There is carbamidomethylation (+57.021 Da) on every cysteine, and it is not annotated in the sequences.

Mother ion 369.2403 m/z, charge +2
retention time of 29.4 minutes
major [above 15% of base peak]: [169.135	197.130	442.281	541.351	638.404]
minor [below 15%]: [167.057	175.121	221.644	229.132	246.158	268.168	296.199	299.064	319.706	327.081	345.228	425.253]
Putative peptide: VPVPVAR [99%]
Mods: none; Elemental formula: C34H60N10O8; Calculated mass: 736.4596 Da; Mass error: +8.8 ppm; Cleavages seen: 6 of 6; Order not fixed by the main ion series: none
Assigned peaks: a(2)+ 169.135 | y(1)+ 175.121 | b(2)+ 197.130 | y(4)++ 221.644 | y(2)-NH3+ 229.132 | y(2)+ 246.158 | PVA internal 268.168 | b(3)+ 296.199 | y(6)++ 319.706 | y(3)+ 345.228 | y(4)-NH3+ 425.253 | y(4)+ 442.281 | y(5)+ 541.351 | y(6)+ 638.404

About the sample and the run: The sample was obtained from Homo sapiens. Dissociation method: HCD.